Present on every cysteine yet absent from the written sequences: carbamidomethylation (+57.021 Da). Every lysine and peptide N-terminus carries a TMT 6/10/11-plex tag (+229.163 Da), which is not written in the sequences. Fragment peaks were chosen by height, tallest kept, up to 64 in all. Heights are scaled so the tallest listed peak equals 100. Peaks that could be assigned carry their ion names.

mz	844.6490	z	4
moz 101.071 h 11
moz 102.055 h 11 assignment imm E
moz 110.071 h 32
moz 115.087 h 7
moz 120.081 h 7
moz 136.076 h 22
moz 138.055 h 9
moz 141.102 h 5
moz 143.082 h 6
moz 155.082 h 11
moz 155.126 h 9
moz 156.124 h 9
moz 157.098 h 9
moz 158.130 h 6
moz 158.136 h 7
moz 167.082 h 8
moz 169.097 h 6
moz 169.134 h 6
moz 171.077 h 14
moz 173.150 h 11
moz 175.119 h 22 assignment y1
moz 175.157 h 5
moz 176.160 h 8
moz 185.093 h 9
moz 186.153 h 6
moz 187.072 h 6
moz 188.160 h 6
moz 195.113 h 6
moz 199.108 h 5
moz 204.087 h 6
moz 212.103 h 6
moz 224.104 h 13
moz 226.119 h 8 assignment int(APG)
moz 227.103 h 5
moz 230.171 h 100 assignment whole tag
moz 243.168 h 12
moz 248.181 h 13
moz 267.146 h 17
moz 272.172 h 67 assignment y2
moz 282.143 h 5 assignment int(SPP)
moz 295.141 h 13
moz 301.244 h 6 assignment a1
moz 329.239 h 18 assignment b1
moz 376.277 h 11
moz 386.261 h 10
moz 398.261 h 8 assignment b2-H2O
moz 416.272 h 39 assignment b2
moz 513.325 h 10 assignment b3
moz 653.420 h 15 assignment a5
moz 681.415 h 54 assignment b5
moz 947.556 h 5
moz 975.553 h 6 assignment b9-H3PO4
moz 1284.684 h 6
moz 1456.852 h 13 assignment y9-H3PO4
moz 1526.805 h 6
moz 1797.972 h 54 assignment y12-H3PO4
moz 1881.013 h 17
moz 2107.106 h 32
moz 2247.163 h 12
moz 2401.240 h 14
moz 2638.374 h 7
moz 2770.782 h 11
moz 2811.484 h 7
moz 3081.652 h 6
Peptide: VSPPAPGS[Phospho]APET[Phospho]PEDKSKPCGS[Phospho]PR, probability 0.80; or VSPPAPGS[Phospho]APET[Phospho]PEDKS[Phospho]KPCGSPR, probability 0.05
The doubt is over which residue is modified.
Source protein: Unconventional myosin-IXb (MYO9B, Q13459)
Location: 1260-1283
Protein's organism: Homo sapiens
Measured neutral mass: 3374.567 Da

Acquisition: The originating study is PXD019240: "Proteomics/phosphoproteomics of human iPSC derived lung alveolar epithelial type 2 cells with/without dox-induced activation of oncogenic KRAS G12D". The analysed material came from Homo sapiens. Conditions of this sample: strain: iPSC line with NKX2-1 GFP and SFTPC tdTomato reporters; material: iPSC-derived alveolar epithelial type 2 cells; genotype: doxycycline-inducible KRAS G12D in AAVS1; extract: phosphopeptide enrichment; tmt mix: doxycycline vs vehicle. Protein cleavage by trypsin. Acquisition instrument: Q Exactive HF-X. Fragments with a clear isotope pattern were recalculated as singly charged ions.